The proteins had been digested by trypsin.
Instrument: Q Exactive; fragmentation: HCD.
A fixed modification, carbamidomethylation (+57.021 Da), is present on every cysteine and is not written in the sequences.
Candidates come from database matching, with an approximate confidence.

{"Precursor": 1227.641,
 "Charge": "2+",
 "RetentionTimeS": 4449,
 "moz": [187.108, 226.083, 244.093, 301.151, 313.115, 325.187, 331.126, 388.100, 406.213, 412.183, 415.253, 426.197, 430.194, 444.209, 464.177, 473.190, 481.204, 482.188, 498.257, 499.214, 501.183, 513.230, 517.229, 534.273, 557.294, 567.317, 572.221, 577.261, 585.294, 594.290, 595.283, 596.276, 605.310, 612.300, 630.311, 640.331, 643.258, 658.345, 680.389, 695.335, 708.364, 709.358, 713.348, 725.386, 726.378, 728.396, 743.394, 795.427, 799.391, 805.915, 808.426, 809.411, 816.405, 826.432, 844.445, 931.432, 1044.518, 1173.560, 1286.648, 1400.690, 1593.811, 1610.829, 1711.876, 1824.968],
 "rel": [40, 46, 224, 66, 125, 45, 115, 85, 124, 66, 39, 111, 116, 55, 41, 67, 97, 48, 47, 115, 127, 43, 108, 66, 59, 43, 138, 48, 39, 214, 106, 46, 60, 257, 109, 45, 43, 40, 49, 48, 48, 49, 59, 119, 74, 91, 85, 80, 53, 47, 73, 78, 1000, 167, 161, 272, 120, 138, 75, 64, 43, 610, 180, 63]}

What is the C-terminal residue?
K = lysine.

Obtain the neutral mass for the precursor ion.
Computed: 2453.267 Da. Method: (m/z − 1.00728) × 2.

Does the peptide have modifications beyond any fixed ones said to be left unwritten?
No modifications to list.

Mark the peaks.
187.11: b2, 226.08: NE-H2O internal, 244.09: NE internal, 301.15: b3, 313.12: NES-H2O internal, 325.19: PLN internal, 331.13: NES internal, 406.21: y3, 412.18: b4-H2O, 430.19: b4, 444.21: NESL internal, 499.21: b5-H2O, 517.23: b5, 534.27: y4, 567.32: PLNLE internal, 605.31: y5, 612.30: b6-H2O, 630.31: b6, 725.39: b7-H2O, 743.39: b7, 805.92: y14²⁺, 816.41: y7, 826.43: b8-H2O, 844.45: b8, 931.43: y8, 1044.52: y9, 1173.56: y10, 1286.65: y11, 1400.69: y12, 1593.81: y14-NH3, 1610.83: y14, 1711.88: y15, 1824.97: y16

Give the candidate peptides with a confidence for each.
{"SVNESLLTPLNLEIDPNAQCVK": "secure, 99%"}